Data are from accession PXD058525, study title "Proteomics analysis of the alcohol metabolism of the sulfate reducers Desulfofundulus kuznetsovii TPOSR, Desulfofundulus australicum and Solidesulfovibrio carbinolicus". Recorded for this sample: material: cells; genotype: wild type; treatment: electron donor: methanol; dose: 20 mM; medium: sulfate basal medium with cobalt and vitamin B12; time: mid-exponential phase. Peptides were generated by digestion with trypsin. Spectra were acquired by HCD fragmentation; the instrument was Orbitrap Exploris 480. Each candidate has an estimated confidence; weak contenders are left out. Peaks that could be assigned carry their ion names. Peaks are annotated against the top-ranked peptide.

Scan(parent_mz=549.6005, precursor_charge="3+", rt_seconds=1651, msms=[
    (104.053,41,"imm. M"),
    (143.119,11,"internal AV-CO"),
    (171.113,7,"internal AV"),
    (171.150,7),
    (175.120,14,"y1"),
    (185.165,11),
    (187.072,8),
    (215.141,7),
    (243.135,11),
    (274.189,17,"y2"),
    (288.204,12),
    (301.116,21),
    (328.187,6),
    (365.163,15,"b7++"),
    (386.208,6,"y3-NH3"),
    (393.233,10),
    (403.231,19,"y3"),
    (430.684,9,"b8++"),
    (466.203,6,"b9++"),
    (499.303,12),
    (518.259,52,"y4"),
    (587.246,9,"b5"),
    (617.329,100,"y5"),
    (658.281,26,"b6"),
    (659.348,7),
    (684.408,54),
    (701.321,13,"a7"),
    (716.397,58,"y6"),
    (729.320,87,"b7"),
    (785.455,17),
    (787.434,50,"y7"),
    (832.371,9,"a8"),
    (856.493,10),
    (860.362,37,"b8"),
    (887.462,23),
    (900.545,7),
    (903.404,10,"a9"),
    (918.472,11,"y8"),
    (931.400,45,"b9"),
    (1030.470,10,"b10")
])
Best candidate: GRDEEAAMAVVDEVR (confidence 99%)
PTMs: none
Molecular formula: C66H111N21O26S
Theoretical neutral mass: 1645.7730 Da
Explained intensity: 75%
Backbone bonds with an ion: 10 of 14
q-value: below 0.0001
Protein: Phage shock protein B (C3Y92_03500, A0A4P6HIJ5)
Order not fixed by the main ion series: G1-E5